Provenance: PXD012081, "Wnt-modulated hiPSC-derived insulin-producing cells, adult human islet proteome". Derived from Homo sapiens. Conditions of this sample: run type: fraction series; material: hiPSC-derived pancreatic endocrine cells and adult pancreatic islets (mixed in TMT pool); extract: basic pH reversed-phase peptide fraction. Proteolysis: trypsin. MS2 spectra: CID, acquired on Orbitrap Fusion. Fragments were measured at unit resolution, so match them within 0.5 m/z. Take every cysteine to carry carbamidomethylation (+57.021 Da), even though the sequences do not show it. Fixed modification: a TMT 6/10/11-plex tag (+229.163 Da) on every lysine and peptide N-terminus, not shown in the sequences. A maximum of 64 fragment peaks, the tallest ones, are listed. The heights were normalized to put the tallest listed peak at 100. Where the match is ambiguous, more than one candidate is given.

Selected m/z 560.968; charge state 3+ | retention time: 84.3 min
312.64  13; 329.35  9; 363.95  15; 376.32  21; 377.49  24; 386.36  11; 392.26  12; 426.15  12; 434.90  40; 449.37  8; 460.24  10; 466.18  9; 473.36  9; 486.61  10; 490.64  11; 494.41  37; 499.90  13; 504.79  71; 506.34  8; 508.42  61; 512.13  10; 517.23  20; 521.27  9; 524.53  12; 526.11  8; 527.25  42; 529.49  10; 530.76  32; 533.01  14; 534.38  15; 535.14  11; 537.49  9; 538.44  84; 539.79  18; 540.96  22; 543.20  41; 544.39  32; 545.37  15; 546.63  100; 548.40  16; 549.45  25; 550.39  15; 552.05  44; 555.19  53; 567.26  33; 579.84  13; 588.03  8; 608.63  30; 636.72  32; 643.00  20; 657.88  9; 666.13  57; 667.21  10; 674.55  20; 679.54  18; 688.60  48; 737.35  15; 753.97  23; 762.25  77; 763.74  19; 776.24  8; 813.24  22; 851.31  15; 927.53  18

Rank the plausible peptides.
RTGPLNFVTCMR
Conf.: confident, 99%
Not ruled out: none

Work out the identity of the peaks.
[(466.18, "y3"), (567.26, "y4"), (666.13, "y5"), (813.24, "y6"), (927.53, "y7"), (386.36, "b1"), (434.90, "b6^2"), (508.42, "b7^2"), (608.63, "b9^2"), (688.60, "b10^2"), (753.97, "b11^2"), (449.37, "y3-NH3"), (555.19, "precursor-H2O^3"), (667.21, "y5 isotope")]

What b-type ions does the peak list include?
b1, b6, b7, b9, b10 and b11.

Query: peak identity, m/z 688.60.
Identity of m/z 688.60: b10^2 - the first 10 residues (RTGPLNFVTC), charge 2+.